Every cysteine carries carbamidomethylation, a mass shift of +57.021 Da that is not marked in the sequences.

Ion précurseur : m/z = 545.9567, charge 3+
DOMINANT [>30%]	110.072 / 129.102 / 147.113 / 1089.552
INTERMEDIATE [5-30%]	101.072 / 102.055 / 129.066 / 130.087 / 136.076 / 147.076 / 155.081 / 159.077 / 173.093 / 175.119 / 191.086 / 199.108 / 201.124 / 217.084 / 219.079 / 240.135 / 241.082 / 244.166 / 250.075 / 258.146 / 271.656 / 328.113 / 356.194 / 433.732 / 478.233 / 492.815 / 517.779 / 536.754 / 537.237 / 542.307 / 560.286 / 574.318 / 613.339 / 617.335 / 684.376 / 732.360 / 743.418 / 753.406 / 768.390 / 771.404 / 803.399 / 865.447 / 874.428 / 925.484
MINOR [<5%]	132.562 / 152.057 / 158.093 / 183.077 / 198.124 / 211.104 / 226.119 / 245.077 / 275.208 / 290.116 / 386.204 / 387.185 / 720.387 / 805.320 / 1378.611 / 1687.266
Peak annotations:
ion	m/z
y1	147.11
y5	574.32
y6²⁺	356.19
y7	768.39
y8	865.45
b5	542.31
b5²⁺	271.66
b6	613.34
b7	684.38
b8	771.40
b8²⁺	386.20
b10	925.48
b12²⁺	560.29
y1-H2O	129.10
y1-NH3	130.09
y2-H2O	258.15
y3-NH3	387.19
b8-H2O	753.41
a8	743.42
imm Q	101.07
imm E	102.06
imm H	110.07
Assignment: RVTQGAASPGHGIQEK
Confidence: confident
Mods: none
Elemental formula: C68H114N24O23
Intensity explained: 51%
Protein: Sp110 nuclear body protein (SP110, Q9HB58)
Location: 373-388
Protein's organism: Homo sapiens
Residues whose order the peaks leave open: R1-G5, I13-E15

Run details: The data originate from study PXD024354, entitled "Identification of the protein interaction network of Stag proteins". The sample derives from Homo sapiens. Sample details: strain: HCT116 RAD21-mAID-mClover OsTIR1; material: chromatin-bound protein immunoprecipitate. The peptides result from digestion with trypsin. Spectra were acquired on Q Exactive. Processing: isotope clusters collapsed and converted to charge 1; other peaks left as measured.